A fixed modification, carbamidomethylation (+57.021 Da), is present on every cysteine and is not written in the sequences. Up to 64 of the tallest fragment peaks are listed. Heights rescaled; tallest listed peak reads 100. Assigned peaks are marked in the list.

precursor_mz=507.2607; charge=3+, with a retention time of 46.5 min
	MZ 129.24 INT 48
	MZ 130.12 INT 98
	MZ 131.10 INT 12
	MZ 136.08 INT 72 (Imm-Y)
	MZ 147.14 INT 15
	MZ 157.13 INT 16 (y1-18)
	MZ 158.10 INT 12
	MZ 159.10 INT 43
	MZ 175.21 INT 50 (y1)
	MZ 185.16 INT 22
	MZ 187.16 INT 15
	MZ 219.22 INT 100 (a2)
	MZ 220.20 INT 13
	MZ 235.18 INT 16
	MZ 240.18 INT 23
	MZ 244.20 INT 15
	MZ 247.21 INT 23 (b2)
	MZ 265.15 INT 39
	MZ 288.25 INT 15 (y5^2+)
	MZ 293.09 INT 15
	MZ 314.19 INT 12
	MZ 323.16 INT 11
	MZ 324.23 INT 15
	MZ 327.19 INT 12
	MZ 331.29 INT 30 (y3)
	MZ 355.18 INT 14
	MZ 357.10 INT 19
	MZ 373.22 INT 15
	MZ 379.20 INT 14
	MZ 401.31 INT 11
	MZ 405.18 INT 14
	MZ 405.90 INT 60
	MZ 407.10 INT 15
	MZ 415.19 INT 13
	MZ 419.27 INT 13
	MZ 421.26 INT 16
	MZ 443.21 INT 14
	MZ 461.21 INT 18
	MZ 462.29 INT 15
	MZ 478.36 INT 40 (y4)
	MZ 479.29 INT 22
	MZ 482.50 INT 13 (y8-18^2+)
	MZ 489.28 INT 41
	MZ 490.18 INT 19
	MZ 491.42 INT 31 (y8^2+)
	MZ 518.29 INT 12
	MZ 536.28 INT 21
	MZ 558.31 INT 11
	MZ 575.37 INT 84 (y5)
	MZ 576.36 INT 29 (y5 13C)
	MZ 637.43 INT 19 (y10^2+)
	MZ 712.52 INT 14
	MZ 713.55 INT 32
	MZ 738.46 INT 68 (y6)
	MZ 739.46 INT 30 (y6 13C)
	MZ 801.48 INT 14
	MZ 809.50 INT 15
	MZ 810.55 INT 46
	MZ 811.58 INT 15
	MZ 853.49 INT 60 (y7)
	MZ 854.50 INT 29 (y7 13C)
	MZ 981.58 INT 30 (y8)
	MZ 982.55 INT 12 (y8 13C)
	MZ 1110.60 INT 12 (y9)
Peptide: FVYEKDYPFGVR
Probability correct: 0.99
Molecular formula: C74H102N16O19
Calculated mass: 1518.7507 Da
Mass error: +6.3 ppm
Bond coverage: 9 of 11
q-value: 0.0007
From protein: Uncharacterized protein (Tb04.2H8.690, Q583Y4)
Residues: 346-357
Order not shown by the fragments: F1-V2, G10-V11

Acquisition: Source species: Trypanosoma brucei. Conditions of this sample: strain: procyclic form 29-13; material: mitochondrial extract; extract: streptavidin pulldown of biotinylated proteins; genotype: RESC6-TurboID, RESC14 RNAi. Digestion enzyme: trypsin. The spectra come from Orbitrap Fusion Lumos, and fragmentation was by HCD. Low-resolution MS/MS; allow 0.5 m/z on fragment masses.